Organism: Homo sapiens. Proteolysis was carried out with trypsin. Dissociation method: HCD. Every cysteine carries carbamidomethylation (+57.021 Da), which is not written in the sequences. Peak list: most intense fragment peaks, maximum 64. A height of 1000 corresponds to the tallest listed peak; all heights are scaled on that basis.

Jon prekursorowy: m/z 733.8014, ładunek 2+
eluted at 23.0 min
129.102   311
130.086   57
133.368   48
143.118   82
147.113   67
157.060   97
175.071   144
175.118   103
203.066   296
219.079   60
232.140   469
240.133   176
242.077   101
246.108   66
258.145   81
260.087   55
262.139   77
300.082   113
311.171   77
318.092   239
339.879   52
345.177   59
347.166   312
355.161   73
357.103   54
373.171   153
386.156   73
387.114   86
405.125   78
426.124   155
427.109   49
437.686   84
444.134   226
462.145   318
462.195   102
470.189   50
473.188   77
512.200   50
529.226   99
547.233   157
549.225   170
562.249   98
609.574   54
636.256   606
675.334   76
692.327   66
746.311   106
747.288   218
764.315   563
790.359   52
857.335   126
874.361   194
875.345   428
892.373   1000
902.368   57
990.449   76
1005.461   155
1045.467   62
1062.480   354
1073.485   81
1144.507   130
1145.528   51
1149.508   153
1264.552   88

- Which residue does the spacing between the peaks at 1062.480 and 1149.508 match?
  The spacing comes out at 87.028. That corresponds to serine (S), residue mass 87.032.

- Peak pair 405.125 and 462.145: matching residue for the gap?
  Gap 57.020: glycine (G), residue mass 57.021.

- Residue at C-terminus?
  Arginine, symbol R.

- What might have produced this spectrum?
  SN[Deamidated]DSGIQQSSDDGR, 99%

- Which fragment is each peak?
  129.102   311 unknown
130.086   57 unknown
133.368   48 unknown
143.118   82 unknown
147.113   67 unknown
157.060   97 unknown
175.071   144 a2
175.118   103 y1
203.066   296 b2
219.079   60 unknown
232.140   469 y2
240.133   176 int(SGI-H2O)
242.077   101 int(DSG-H2O)
246.108   66 unknown
258.145   81 int(SGI)
260.087   55 int(DSG)
262.139   77 unknown
300.082   113 b3-H2O
311.171   77 unknown
318.092   239 b3
339.879   52 unknown
345.177   59 unknown
347.166   312 y3
355.161   73 unknown
357.103   54 unknown
373.171   153 int(DSGI)
386.156   73 unknown
387.114   86 b4-H2O
405.125   78 b4
426.124   155 unknown
427.109   49 unknown
437.686   84 y8-H2O 2+
444.134   226 b5-H2O
462.145   318 b5
462.195   102 y4
470.189   50 unknown
473.188   77 unknown
512.200   50 unknown
529.226   99 unknown
547.233   157 unknown
549.225   170 y5
562.249   98 unknown
609.574   54 unknown
636.256   606 y6
675.334   76 unknown
692.327   66 unknown
746.311   106 y7-H2O
747.288   218 y7-NH3
764.315   563 y7
790.359   52 unknown
857.335   126 unknown
874.361   194 y8-H2O
875.345   428 y8-NH3
892.373   1000 y8
902.368   57 unknown
990.449   76 unknown
1005.461   155 y9
1045.467   62 unknown
1062.480   354 y10
1073.485   81 unknown
1144.507   130 unknown
1145.528   51 unknown
1149.508   153 y11
1264.552   88 unknown

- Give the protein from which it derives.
  Arf-GAP with coiled-coil, ANK repeat and PH domain-containing protein 2 (ACAP2, Q15057), residues 560 to 573.

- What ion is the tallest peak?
  That's y8 at m/z 892.373, in other words the last 8 residues (QQSSDDGR), charge 1+.

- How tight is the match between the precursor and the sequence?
  Calculation gives m/z 733.8031, hence an error of -2.4 ppm.

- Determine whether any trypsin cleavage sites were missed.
  Missed cleavages: none.